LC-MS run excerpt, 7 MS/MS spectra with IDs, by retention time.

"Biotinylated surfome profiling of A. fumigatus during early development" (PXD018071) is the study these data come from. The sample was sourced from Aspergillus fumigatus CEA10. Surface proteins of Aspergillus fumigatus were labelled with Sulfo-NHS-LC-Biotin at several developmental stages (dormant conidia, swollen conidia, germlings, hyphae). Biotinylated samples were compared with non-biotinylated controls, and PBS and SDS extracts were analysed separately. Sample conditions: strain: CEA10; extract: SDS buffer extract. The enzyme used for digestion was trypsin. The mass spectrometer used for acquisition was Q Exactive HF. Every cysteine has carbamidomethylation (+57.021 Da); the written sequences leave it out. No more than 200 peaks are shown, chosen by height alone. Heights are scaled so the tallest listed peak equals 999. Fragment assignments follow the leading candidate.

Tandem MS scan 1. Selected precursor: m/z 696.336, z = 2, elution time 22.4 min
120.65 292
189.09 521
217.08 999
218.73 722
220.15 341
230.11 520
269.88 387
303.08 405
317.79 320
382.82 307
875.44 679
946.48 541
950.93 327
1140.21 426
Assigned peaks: 217.08 = b2+, 875.44 = y8+, 946.48 = y9+, 189.09 = a2+, 230.11 = internal TQ
First choice: SETQATGDLNVEK
Posterior probability: 90%
Mods: none | Calculated monoisotopic mass: 1390.6576 Da | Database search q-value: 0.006 | Protein match: P-type Na(+) transporter (KXV57_000929, A0A229YDV5) | Observed mass: 1390.657 Da

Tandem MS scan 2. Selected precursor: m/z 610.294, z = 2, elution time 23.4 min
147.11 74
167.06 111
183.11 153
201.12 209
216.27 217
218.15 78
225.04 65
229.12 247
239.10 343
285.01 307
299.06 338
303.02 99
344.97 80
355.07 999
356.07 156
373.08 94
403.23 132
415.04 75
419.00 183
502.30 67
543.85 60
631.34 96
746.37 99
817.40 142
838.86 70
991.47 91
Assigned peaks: 229.12 = b2+, 201.12 = a2+, 817.40 = y8+, 403.23 = y4+, 746.37 = y7+, 631.34 = y6+, 991.47 = y10+, 218.15 = y2+, 147.11 = y1+, 502.30 = y5+
First choice: LDSSADEVNAAK
Posterior probability: 99%
Mods: none | Calculated monoisotopic mass: 1218.5728 Da | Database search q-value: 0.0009 | Protein match: 60S ribosomal protein L13 (KXV57_006137, A0A229Y3W9) | Observed mass: 1218.573 Da

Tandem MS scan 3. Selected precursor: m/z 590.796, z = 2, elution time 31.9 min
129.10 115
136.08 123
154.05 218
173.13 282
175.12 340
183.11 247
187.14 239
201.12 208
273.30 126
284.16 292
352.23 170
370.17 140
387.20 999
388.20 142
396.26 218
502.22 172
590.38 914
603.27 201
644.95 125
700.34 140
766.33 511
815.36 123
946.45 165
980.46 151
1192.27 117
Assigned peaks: 387.20 = y3+, 766.33 = y6+, 175.12 = y1+, 284.16 = b3-H2O+, 173.13 = a2+, 183.11 = b2-H2O+, 201.12 = b2+, 603.27 = y5+, 502.22 = y4+, 980.46 = y8+, 388.20 = y3+ isotope, 370.17 = y3-NH3+, 136.08 = imm(Y)
First choice: VTTLYTDPDR
Posterior probability: 99%
Mods: none | Calculated monoisotopic mass: 1179.5772 Da | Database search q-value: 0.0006 | Protein match: 3-methylcrotonyl-CoA carboxylase subunit alpha (MccA) (KXV57_004123, A0A9P8NIW8) | Observed mass: 1179.577 Da

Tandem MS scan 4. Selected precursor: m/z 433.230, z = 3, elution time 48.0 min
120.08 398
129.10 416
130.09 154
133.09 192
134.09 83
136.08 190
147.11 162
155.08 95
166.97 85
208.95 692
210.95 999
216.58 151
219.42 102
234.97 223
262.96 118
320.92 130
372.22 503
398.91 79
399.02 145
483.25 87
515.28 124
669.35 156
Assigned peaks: 372.22 = y4+, 129.10 = y1-H2O+, 147.11 = y1+, 669.35 = y7+, 130.09 = y1-NH3+, 515.28 = b5+, 483.25 = y5-H2O+
First choice: KESGLNPAEPGAK
Posterior probability: 90%
Mods: none | Calculated monoisotopic mass: 1296.6674 Da | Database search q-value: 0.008 | Protein match: nitric oxide dioxygenase (fh, Q6A3P8) | Observed mass: 1296.668 Da

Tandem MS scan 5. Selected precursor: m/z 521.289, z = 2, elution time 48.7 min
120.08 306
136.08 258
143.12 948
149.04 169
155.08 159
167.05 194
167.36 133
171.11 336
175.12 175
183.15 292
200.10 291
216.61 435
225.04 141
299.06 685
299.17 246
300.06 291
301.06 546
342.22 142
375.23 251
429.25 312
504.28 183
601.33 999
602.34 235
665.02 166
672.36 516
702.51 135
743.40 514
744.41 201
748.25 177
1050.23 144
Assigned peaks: 601.33 = y5+, 143.12 = a2+, 672.36 = y6+, 743.40 = y7+, 171.11 = b2+, 200.10 = internal QA, 375.23 = y3+, 299.17 = b3+, 602.34 = y5+ isotope, 744.41 = y7+ isotope, 504.28 = y4+, 175.12 = y1+
First choice: GLQAAPELSR
Posterior probability: 99%
Mods: none | Calculated monoisotopic mass: 1040.5615 Da | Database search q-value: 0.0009 | Protein match: Sphingolipid long chain base-responsive protein PIL1 (KXV57_007191, A0A229XT78) | Observed mass: 1040.563 Da

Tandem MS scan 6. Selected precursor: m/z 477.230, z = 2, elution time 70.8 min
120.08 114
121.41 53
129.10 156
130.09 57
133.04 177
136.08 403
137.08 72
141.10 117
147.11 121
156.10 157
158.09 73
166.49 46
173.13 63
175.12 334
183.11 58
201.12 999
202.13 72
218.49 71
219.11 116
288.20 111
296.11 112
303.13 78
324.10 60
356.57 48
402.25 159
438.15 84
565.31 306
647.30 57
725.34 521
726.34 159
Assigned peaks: 201.12 = a2+, 725.34 = y5+, 136.08 = imm(Y), 175.12 = y1+, 565.31 = y4+, 133.04 = imm(C(cam)), 726.34 = y5+ isotope, 402.25 = y3+, 296.11 = internal CY-CO, 288.20 = y2+, 438.15 = internal CYN, 158.09 = y1-NH3+, 202.13 = a2+ isotope, 137.08 = imm(Y) isotope, 324.10 = internal CY
First choice: DICYNLR
Posterior probability: 98%
Mods: only the fixed ones | Calculated monoisotopic mass: 952.4437 Da | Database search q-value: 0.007 | Protein match: Nephrocystin 3-like N-terminal domain-containing protein (KXV57_000471, A0A9P8N8D5) | Observed mass: 952.445 Da

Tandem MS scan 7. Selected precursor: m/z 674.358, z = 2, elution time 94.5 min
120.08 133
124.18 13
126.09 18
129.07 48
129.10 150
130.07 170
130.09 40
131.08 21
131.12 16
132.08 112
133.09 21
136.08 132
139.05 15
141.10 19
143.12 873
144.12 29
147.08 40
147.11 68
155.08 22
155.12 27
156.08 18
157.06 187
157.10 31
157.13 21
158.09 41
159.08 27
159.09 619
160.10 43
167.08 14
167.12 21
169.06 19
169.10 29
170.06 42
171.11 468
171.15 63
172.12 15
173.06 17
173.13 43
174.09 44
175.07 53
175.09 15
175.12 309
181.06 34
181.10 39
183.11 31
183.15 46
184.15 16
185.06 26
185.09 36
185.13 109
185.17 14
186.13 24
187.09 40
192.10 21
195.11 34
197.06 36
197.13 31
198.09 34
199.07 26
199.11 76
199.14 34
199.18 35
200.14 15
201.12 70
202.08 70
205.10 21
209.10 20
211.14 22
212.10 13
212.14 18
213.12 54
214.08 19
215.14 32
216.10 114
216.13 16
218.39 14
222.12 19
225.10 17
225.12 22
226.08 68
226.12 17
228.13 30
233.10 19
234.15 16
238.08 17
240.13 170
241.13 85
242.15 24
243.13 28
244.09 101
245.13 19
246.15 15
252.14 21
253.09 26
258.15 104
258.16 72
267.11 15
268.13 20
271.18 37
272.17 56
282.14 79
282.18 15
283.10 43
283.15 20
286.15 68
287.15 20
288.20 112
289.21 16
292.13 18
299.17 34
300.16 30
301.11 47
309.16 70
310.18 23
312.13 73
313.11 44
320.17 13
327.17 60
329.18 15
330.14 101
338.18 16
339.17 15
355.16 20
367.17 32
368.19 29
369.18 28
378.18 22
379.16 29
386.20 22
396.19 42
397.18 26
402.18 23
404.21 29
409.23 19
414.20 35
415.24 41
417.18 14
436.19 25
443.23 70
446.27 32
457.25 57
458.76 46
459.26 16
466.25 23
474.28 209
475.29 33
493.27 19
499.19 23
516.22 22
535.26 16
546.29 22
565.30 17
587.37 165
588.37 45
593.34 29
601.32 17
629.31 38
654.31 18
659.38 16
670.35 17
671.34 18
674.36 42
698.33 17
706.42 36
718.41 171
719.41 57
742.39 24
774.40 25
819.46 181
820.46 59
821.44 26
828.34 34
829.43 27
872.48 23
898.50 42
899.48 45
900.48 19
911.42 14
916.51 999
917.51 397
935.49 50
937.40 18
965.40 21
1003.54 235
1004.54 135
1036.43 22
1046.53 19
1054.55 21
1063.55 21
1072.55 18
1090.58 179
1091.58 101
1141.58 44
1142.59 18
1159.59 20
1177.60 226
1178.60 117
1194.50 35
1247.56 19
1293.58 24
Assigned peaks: 916.51 = y7+, 143.12 = a2+, 159.09 = imm(W), 171.11 = b2+, 917.51 = y7+ isotope, 175.12 = y1+, 1003.54 = y8+, 1177.60 = y10+, 474.28 = y3+, 157.06 = internal SS-H2O, 819.46 = y6+, 1090.58 = y9+, 718.41 = y5+, 240.13 = b3-H2O+, 587.37 = y4+, 1004.54 = y8+ isotope, 1178.60 = y10+ isotope, 288.20 = y2+, 258.15 = b3+, 1091.58 = y9+ isotope, 199.11 = internal PT, 443.23 = internal PTML, 201.12 = internal LS, 327.17 = b4-H2O+, 820.46 = y6+ isotope, 457.25 = y3-NH3+, 719.41 = y5+ isotope, 175.07 = internal SS, 458.76 = y7++, 588.37 = y4+ isotope, 899.48 = y7-NH3+, 173.13 = internal LS-CO, 160.10 = imm(W) isotope, 674.36 = precursor++, 898.50 = y7-H2O+, 158.09 = y1-NH3+, 147.08 = internal SS-CO, 181.10 = internal PT-H2O, 629.31 = internal PTMLW, 271.18 = y2-NH3+, 185.09 = internal SP, 414.20 = b5-H2O+, 475.29 = y3+ isotope, 183.11 = internal LS-H2O, 157.10 = internal SP-CO, 144.12 = a2+ isotope, 742.39 = internal PTMLWL, 205.10 = internal TM-CO, 1159.59 = y10-H2O+, 493.27 = y8-H2O++, 233.10 = internal TM, 245.13 = internal ML, 900.48 = y7-NH3+ isotope, 1072.55 = y9-H2O+, 459.26 = y7++ isotope, 289.21 = y2+ isotope, 172.12 = b2+ isotope, 417.18 = internal SPTM, 167.08 = internal SP-H2O
First choice: GLSSSPTMLWLR
Posterior probability: 99%
Mods: none | Calculated monoisotopic mass: 1346.7017 Da | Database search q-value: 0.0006 | Protein match: Nephrocystin 3-like N-terminal domain-containing protein (KXV57_000471, A0A9P8N8D5) | Observed mass: 1346.701 Da